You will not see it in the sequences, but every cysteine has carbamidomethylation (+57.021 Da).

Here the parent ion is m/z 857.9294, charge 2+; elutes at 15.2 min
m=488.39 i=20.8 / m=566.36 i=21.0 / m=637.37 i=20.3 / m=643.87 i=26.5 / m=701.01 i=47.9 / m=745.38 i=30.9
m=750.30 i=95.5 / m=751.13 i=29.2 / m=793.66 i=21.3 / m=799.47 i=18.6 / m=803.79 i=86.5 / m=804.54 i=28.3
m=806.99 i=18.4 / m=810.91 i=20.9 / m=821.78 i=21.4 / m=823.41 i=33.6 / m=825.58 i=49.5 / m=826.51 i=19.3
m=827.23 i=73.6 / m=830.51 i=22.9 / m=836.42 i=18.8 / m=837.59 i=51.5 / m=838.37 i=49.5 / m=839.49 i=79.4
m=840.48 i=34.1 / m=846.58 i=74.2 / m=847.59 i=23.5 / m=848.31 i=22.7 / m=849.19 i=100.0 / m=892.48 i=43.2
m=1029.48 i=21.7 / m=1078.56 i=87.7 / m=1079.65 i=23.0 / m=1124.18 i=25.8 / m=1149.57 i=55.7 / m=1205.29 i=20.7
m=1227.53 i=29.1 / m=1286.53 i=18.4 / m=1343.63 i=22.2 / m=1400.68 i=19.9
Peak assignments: y4 at 488.39, y7 +GAE at 745.38, y8 +F at 892.48, y10 +GE at 1078.56, y11 +A at 1149.57, y12 +H at 1286.53, y12²⁺ at 643.87, y13 +G at 1343.63, y14 +G at 1400.68, y14²⁺ at 701.01, y15²⁺ +V at 750.30, b6 at 566.36, b7 +A at 637.37, b9 +GE at 823.41, b13 at 1227.53, precursor-H2O²⁺ at 849.19, y10+i at 1079.65
Assignment: SKVGGHAGEFGAEALER
Confidence: confident
Modified residues: none; Elemental formula: C73H115N23O25; Calculated monoisotopic mass: 1713.8434 Da; Error: +0.5 ppm; Share of listed intensity explained: 46%; Cleavages seen: 9 of 16; Observed mass: 1713.844 Da; Residues whose order the peaks leave open: S1-K2, G8-E9, G11-E13, A14-R17

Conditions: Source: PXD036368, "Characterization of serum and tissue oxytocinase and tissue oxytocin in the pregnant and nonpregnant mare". The sample under study is from Equus caballus. Digestion was done with trypsin. Mass spectrometer used: Orbitrap Fusion. Fragment m/z values are accurate only to about 0.5.